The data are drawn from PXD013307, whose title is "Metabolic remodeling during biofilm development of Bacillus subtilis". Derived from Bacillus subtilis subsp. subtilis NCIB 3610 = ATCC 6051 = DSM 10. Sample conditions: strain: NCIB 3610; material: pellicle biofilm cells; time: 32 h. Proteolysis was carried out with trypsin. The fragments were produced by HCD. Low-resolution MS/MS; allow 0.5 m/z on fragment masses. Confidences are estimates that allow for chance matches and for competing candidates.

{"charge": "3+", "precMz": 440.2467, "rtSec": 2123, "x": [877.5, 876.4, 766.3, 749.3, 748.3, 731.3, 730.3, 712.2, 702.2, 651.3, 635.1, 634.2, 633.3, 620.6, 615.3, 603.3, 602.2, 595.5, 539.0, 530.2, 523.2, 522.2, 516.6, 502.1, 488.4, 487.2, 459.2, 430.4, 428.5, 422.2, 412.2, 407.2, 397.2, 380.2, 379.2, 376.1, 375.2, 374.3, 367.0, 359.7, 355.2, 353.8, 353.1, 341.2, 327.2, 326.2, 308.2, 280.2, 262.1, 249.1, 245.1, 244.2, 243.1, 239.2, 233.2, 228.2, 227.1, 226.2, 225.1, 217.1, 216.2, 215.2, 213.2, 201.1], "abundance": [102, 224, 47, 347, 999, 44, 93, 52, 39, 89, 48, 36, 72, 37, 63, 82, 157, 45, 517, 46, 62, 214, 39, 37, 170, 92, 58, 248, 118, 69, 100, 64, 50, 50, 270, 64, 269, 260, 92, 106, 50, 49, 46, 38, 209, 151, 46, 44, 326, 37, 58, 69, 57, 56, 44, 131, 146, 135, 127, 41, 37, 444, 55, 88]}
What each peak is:
  262.1 y2 +DK
  375.2 y3 +I
  522.2 y4 +F
  651.3 y5 +E
  748.3 y6 +P
  876.4 y7 +K
  488.4 y8(2+) +V
  539.0 y9(2+) +T
  359.7 y9(3+)
  595.5 y10(2+) +L
  243.1 b2 +EL
  244.2 y2-H2O
  633.3 y5-H2O
  730.3 y6-H2O
  225.1 b2-H2O
  215.2 a2
  376.1 y3 13C
  523.2 y4 13C
  634.2 y5-H2O 13C
  749.3 y6 13C
  877.5 y7 13C
Assignment: ELTVKPEFIDK
Probability: 99%
Calculated mass: 1317.7180 Da | Bond coverage: 9 of 10 | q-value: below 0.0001 | Protein match: Putative toxin YopC (yopC, O31935) | Location: 34-44 | Observed mass: 1317.718 Da